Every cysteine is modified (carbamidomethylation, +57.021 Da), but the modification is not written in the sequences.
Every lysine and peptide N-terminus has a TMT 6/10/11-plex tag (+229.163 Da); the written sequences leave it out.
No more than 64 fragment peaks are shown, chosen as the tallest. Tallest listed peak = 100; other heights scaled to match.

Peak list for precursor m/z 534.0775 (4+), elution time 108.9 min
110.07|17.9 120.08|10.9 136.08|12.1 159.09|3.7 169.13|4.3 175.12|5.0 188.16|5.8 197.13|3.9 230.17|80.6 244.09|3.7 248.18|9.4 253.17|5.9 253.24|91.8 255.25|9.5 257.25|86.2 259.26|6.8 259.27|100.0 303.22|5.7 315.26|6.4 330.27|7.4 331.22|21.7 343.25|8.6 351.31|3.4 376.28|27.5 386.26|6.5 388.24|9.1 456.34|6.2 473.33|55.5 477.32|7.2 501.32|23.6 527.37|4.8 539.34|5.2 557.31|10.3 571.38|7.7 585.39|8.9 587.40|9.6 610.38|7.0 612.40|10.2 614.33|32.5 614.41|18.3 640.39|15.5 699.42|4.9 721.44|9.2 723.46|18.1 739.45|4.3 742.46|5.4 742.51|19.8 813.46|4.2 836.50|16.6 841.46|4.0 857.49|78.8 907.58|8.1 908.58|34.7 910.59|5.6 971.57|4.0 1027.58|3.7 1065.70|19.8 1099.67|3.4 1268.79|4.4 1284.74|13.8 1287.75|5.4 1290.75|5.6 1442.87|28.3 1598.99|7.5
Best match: TPEGINVKPVYTK
Estimated confidence: 99%
Calculated monoisotopic mass: 2132.2814 Da; Precursor mass error: -0.2 ppm; Explained intensity: 23%; Bond coverage: 9 of 12; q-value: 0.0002; Protein match: methylmalonyl-CoA mutase (MGAL_10B076692, A0A8B6HIH7); Protein positions: 58-70; Protein's organism: Mytilus galloprovincialis; Precursor neutral mass: 2132.281 Da; Order taken from the database: P2-E3, I5-N6, V7-K8
Peak labels: {"136.08": "imm Y", "230.17": "intact tag", "303.22": "a1", "331.22": "b1", "376.28": "y1", "477.32": "y2", "557.31": "b3", "614.33": "b4", "640.39": "y3", "721.44": "y4-H2O", "739.45": "y4", "836.50": "y5", "841.46": "b6"}
Probably co-isolated: TGILQDIRPK [z=3] - b2 388.24, y2 473.33, b3 501.32, b4 614.41, y4 742.51, b6 857.49, y9 1268.79

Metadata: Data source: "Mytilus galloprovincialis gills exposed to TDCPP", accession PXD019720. organism=Mytilus galloprovincialis. Conditions of this sample: run type: fraction series; material: gills; mixed conditions: control, solvent control (acetone) and TDCPP 10 µg/L at 7 and 28 days; extract: high pH reversed-phase peptide fraction; fraction: fraction 7. Cleavage enzyme: trypsin. Mass spectrometer: LTQ Orbitrap Elite.